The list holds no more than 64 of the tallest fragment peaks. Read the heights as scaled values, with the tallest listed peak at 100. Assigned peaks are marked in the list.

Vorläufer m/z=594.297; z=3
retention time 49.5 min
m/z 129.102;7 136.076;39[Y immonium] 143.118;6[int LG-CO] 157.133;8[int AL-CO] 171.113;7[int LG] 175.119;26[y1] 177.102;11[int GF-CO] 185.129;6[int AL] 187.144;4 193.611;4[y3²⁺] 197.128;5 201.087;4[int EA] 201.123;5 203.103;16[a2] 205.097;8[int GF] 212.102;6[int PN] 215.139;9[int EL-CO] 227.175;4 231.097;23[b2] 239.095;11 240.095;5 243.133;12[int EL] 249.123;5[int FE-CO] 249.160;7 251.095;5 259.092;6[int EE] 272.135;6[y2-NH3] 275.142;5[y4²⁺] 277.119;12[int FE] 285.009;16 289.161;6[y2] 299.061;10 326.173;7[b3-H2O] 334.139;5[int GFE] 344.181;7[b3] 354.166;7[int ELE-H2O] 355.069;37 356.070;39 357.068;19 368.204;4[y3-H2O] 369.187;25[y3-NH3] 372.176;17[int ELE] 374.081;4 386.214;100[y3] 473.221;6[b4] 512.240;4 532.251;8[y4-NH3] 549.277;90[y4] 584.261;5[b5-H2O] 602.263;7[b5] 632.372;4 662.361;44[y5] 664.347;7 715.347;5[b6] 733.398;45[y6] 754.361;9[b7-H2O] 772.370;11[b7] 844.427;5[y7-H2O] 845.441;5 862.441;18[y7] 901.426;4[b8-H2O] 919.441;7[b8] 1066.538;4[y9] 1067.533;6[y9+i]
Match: TELEELGFEALYPNR, 0.99
PTMs: none
Molecular formula: C80H121N19O27
Explained intensity: 77%
Cleavages seen: 13 of 14
Observed mass: 1779.869 Da
Order not fixed by the main ion series: T1-E2

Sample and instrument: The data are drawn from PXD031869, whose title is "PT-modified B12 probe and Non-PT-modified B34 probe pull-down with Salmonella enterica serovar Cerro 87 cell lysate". Species sampled: Salmonella enterica subsp. enterica serovar Cerro. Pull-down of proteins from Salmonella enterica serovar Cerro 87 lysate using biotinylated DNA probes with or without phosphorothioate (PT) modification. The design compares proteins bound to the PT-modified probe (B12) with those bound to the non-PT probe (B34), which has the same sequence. Experimental condition: strain: Cerro 87; material: cell lysate pull-down; medium: LB; treatment: PT-modified DNA probe B12 pull-down. The peptides come from proteins digested with trypsin. Acquisition instrument: Q Exactive.